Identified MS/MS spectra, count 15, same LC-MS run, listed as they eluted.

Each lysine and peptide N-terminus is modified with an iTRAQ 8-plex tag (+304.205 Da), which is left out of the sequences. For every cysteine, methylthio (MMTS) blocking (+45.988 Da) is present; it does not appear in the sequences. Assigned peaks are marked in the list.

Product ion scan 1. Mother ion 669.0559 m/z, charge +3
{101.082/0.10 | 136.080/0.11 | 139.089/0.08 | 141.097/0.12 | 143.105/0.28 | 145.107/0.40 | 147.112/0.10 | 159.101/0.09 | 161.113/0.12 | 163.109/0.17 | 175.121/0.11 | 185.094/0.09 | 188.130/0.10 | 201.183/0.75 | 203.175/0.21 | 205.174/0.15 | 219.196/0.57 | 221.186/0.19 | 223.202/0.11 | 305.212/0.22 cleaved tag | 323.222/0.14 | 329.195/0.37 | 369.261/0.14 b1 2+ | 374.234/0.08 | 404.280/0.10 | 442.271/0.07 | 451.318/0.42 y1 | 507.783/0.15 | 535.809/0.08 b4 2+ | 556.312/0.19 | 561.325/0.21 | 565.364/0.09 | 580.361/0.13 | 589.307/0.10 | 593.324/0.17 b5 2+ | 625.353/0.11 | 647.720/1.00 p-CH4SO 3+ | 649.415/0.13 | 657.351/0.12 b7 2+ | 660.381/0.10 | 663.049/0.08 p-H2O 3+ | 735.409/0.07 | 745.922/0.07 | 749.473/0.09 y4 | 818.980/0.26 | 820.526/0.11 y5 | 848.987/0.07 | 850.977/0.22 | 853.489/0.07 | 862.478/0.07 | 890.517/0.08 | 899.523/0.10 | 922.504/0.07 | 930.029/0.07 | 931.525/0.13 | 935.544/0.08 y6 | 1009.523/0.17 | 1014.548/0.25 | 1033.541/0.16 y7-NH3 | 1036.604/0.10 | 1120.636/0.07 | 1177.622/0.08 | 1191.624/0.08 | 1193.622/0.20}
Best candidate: KAM(+15.99)DDAGLQK
How sure: 90%
Residues the ladder does not order: A2-D4, L8-Q9

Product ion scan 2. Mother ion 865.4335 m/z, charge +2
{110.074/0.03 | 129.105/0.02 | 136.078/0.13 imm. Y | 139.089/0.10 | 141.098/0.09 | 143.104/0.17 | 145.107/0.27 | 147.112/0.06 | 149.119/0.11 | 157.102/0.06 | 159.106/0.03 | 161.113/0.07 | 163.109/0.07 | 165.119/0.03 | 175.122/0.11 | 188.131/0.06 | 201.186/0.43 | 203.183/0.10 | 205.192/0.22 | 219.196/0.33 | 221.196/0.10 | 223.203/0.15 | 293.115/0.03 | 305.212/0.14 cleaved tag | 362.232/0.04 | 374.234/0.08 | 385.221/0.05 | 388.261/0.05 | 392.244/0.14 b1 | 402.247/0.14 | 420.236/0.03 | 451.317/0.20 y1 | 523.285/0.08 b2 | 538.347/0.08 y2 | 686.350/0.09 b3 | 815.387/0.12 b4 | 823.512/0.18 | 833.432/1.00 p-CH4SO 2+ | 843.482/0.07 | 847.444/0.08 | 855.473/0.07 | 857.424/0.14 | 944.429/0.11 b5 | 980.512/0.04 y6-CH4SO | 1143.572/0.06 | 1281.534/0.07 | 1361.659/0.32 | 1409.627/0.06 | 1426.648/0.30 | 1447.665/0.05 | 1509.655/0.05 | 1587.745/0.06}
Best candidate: SMYEEM(+15.99)TSK
How sure: 90%
Residues the ladder does not order: M6-T7

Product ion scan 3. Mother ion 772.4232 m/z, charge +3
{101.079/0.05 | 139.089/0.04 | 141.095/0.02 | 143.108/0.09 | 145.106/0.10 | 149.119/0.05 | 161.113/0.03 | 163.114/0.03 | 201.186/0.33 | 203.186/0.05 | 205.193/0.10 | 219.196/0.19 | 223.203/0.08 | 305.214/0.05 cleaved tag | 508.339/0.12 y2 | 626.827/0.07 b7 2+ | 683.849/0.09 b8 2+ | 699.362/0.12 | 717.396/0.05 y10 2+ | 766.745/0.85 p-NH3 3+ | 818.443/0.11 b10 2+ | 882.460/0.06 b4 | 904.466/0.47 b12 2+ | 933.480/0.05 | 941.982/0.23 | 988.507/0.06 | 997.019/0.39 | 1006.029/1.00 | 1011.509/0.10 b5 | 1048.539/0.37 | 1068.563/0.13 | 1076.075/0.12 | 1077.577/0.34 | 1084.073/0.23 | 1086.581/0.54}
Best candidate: YREEELQNLRGDGK
How sure: 90%
Residues the ladder does not order: Y1-E4, L6-Q7, L9-R10, G11-D12, G13-K14

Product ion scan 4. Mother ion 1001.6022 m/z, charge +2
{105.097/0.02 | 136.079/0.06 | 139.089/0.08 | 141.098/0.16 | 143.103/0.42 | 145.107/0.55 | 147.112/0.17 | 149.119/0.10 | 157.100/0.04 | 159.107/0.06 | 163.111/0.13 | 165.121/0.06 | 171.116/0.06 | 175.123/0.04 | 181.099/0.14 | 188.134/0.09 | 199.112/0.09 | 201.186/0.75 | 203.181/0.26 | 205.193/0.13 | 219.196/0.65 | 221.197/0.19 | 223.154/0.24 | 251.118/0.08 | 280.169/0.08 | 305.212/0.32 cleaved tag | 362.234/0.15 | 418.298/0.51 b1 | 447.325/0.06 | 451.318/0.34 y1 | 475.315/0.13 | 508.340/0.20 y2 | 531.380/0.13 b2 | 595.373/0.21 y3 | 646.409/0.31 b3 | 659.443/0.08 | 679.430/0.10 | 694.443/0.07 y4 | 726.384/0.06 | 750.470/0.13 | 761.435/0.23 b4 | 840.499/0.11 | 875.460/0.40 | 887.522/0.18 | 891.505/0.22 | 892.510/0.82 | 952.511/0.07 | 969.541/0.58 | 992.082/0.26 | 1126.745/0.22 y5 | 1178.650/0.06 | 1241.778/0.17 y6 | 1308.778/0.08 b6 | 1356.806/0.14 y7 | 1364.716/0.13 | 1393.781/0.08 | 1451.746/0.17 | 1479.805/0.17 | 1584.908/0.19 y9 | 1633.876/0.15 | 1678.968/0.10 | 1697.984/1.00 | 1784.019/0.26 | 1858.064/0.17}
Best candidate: LLDDDKVSGK
How sure: 99%
Residues the ladder does not order: none

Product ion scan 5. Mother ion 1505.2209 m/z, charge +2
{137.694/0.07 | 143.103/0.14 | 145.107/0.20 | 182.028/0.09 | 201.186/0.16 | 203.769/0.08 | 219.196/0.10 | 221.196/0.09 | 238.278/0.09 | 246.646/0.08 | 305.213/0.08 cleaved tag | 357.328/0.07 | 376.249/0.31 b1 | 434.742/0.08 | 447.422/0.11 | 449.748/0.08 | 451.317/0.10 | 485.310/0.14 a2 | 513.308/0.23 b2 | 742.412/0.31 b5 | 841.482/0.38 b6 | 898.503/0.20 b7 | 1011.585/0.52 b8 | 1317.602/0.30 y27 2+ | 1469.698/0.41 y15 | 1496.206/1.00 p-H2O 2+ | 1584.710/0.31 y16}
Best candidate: AHGTAVGLPSDDDMGNSEVGHNALGAGR
How sure: 90%
Residues the ladder does not order: G3-A5, P9-D12, M14-R28

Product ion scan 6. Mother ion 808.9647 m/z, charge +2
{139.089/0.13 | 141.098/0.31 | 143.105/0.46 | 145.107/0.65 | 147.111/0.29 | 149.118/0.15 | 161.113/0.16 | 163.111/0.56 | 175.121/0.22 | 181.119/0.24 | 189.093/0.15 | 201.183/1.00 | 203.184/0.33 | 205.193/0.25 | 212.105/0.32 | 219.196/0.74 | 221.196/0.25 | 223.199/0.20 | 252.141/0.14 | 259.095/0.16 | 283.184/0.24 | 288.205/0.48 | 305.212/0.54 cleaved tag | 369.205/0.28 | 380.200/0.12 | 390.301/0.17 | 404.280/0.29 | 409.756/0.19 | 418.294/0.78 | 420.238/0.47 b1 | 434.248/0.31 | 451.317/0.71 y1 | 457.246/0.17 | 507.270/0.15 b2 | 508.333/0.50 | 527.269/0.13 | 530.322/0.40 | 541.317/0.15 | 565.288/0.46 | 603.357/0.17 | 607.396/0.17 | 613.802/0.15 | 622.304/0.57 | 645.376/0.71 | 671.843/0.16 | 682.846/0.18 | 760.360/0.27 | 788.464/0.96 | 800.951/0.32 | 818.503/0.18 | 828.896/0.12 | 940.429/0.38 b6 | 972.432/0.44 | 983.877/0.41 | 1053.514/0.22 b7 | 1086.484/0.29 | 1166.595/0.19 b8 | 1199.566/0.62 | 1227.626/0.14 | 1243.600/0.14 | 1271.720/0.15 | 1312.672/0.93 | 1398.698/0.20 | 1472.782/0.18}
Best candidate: DSFGNDIIK
How sure: 90%
Residues the ladder does not order: F3-D6

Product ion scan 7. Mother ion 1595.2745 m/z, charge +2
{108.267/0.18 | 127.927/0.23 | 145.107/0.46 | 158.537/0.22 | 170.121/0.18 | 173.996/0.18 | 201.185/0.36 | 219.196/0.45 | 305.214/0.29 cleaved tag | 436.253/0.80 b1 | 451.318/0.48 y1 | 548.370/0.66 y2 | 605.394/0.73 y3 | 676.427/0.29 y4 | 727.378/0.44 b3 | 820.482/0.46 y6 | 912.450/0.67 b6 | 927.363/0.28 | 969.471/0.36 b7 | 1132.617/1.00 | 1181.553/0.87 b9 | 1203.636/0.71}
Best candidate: MYQGGAGPDVGGAADYADAPSGGSGAGPK
How sure: 90%
Residues the ladder does not order: Y2-Q3, G4-A6, P8-D9, V10-G23, S24-G25

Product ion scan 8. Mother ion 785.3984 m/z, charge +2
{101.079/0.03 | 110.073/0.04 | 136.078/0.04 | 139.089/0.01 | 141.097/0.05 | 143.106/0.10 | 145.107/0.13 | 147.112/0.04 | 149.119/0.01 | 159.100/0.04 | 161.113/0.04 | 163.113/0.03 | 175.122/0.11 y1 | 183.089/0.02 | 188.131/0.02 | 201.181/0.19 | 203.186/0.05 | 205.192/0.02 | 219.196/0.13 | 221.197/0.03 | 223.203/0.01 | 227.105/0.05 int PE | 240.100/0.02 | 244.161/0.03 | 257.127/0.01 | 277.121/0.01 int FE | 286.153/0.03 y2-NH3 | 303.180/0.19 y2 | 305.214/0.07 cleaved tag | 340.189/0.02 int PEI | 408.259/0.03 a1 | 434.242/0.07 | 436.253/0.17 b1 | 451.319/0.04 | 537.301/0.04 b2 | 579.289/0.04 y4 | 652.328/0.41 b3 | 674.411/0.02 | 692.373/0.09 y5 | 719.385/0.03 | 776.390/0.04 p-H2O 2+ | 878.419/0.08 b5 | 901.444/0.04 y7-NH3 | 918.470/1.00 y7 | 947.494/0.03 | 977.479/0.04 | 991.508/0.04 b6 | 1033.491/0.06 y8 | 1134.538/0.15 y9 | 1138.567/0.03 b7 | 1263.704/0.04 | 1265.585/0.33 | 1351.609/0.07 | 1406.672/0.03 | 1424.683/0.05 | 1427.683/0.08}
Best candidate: MTDPEIFEQR
How sure: 99%
Residues the ladder does not order: P4-E5

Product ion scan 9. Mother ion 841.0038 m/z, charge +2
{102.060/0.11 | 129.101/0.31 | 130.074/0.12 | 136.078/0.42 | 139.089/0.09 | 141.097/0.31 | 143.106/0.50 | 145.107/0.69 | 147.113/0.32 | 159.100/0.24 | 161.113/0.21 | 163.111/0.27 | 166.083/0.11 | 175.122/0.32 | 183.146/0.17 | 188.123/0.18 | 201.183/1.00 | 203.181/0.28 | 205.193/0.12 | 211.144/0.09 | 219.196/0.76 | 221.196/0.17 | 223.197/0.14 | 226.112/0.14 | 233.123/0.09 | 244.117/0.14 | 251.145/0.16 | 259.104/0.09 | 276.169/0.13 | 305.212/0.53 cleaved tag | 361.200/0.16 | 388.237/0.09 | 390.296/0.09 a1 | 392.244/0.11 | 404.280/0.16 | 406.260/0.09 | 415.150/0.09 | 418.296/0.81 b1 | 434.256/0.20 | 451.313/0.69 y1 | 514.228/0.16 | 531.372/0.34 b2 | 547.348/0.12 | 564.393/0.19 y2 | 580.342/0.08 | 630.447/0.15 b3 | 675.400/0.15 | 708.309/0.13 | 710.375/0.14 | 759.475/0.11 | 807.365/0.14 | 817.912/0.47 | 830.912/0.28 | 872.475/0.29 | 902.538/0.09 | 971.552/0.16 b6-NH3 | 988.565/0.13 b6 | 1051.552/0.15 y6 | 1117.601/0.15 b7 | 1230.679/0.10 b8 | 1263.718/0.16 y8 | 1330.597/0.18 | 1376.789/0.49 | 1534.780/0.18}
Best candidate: LLVENDELK
How sure: 99%
Residues the ladder does not order: E4-D6

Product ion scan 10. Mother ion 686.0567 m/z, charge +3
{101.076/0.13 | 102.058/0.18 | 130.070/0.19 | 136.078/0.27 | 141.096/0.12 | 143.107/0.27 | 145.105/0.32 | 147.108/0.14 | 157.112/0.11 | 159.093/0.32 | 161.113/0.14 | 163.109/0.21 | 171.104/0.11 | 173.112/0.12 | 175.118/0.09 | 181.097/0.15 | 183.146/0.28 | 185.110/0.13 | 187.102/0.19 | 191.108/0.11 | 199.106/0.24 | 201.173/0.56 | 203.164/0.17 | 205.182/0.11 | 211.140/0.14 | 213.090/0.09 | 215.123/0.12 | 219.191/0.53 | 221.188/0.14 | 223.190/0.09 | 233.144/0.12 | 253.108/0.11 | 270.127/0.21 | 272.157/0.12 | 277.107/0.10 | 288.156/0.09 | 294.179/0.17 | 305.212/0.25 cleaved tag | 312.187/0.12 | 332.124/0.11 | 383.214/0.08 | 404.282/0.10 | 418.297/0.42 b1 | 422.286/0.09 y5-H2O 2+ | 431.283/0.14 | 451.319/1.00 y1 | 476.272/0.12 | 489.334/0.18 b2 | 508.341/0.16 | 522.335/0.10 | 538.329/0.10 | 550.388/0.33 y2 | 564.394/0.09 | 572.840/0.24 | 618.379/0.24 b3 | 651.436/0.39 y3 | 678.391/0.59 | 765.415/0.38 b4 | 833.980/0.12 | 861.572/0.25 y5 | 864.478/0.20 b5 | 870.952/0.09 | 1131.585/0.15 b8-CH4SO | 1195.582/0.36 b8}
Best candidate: IAEM(+15.99)VSEDPLTVK
How sure: 99%
Residues the ladder does not order: S6-D8, P9-L10

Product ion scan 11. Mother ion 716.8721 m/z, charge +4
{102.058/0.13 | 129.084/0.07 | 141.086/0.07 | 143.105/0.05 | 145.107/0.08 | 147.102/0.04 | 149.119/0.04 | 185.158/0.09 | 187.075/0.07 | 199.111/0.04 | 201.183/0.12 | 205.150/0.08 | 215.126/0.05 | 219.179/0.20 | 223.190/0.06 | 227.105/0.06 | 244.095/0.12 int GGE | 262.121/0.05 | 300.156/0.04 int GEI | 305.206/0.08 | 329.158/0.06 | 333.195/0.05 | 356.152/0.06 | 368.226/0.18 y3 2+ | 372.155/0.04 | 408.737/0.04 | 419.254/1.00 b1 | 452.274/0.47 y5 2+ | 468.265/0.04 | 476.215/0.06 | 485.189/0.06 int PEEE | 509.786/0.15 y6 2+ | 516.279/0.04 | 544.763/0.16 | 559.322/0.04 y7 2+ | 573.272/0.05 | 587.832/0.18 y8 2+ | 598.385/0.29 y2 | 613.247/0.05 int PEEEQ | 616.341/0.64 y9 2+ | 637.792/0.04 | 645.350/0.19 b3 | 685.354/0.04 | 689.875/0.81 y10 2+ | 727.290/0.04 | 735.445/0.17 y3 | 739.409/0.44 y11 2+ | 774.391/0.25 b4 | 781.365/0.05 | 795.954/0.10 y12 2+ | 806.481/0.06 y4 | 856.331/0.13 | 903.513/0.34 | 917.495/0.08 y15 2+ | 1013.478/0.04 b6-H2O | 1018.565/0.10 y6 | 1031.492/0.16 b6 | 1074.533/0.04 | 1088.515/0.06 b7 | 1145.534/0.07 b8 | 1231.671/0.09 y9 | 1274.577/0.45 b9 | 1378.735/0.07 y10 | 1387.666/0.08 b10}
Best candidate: NPEEEQGGEIVFGGVDPAHFK
How sure: 99%
Residues the ladder does not order: P2-E3, E5-Q6, F20-K21

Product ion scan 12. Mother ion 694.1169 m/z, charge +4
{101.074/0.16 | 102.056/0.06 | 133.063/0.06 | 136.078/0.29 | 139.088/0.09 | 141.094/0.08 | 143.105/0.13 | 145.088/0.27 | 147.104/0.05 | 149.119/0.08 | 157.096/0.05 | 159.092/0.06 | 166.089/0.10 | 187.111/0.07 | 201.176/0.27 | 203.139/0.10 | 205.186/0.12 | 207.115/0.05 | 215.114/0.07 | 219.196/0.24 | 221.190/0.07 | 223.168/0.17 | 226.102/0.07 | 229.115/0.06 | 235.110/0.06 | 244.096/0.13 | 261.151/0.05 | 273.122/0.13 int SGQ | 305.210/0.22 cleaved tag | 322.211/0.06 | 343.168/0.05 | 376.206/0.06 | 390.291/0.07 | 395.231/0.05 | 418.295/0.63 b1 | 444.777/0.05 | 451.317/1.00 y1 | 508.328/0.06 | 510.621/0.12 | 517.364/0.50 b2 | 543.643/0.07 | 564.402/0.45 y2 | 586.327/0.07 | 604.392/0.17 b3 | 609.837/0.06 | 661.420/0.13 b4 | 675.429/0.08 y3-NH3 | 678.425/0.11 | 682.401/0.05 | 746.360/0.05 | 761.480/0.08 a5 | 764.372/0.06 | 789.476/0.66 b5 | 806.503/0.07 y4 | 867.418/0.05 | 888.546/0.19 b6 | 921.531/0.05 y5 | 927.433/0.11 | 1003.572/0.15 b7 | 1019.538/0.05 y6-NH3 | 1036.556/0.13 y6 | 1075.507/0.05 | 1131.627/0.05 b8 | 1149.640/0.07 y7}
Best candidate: IVSGQVDQSDGSFLDDNQLK
How sure: 99%
Residues the ladder does not order: S9-F13, N17-Q18

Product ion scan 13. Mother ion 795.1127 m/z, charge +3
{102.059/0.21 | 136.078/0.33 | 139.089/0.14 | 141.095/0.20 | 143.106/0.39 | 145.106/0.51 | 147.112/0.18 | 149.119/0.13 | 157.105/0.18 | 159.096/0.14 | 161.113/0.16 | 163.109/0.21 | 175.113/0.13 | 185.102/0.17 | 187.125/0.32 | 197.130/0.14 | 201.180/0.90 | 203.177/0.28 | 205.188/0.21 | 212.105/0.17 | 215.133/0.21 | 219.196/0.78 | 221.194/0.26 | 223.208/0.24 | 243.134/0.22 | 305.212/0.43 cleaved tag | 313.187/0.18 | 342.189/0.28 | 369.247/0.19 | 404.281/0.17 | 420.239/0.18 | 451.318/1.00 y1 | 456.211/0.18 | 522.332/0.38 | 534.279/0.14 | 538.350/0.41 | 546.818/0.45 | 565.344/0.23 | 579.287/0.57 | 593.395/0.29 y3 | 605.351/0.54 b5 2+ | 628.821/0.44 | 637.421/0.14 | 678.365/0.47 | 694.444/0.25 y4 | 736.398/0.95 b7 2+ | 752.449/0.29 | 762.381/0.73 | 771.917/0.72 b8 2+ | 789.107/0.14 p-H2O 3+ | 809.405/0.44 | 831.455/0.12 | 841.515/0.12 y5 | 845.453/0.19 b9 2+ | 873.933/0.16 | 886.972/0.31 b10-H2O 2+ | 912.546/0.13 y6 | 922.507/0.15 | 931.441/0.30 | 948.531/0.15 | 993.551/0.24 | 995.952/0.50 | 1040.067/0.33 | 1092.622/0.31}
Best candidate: KLEDDFDAFTAAK
How sure: 99%
Residues the ladder does not order: K1-D5, F6-D7

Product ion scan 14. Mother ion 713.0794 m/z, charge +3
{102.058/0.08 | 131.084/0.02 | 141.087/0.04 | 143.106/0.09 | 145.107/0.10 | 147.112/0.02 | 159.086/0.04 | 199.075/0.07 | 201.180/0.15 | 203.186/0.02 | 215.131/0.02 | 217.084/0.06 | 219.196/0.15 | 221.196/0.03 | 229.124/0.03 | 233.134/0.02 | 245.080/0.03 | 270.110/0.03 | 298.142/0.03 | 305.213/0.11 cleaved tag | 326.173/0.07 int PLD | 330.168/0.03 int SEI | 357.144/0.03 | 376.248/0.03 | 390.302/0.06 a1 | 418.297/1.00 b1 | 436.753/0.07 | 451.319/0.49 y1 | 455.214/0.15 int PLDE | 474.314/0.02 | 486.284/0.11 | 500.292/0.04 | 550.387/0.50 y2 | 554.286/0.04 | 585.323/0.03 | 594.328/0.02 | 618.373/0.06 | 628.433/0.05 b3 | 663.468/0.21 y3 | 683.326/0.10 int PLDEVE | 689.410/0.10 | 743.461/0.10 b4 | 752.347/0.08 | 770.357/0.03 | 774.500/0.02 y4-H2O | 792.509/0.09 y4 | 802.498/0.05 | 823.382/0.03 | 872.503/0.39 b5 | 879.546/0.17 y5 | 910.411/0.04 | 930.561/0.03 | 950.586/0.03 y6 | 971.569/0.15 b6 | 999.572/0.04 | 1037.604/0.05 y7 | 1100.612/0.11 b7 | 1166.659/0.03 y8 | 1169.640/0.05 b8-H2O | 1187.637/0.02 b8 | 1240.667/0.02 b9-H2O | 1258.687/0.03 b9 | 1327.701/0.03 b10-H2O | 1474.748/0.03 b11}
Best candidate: IPLDEVESASEIVK
How sure: 99%
Residues the ladder does not order: P2-L3

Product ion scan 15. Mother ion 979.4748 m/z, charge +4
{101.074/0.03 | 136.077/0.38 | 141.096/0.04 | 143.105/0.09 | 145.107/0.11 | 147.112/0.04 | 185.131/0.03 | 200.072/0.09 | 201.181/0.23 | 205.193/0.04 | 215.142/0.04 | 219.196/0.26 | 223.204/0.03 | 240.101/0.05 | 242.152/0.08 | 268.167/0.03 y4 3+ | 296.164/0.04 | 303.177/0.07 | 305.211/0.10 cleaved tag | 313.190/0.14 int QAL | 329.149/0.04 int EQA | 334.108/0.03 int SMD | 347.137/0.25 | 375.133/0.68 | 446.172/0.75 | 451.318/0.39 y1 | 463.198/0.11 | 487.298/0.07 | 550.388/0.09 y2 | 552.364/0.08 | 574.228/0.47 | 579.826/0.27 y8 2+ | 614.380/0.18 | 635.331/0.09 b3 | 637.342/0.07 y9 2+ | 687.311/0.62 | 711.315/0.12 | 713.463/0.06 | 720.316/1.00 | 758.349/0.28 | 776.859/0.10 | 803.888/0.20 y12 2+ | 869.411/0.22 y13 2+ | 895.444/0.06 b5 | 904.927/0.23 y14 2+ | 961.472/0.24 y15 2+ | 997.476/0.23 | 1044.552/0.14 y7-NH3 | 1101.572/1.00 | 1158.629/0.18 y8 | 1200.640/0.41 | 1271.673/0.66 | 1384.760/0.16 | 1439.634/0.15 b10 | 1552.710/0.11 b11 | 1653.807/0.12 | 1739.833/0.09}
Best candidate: TNDLM(+15.99)DDENALLEQALAMSMDDPATSHDVK
How sure: 90%
Residues the ladder does not order: T1-D3, L4-M5, D6-A10, L12-A15, S19-D21, P23-S26, H27-D28

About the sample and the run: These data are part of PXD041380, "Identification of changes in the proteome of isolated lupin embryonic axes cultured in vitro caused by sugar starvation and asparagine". The study's record names Lupinus albus and Lupinus mutabilis. Recorded for this sample: material: embryonic axes; time: 96 h in vitro culture; medium: Heller medium. The sample was digested using trypsin. The measurements were made on Q Exactive.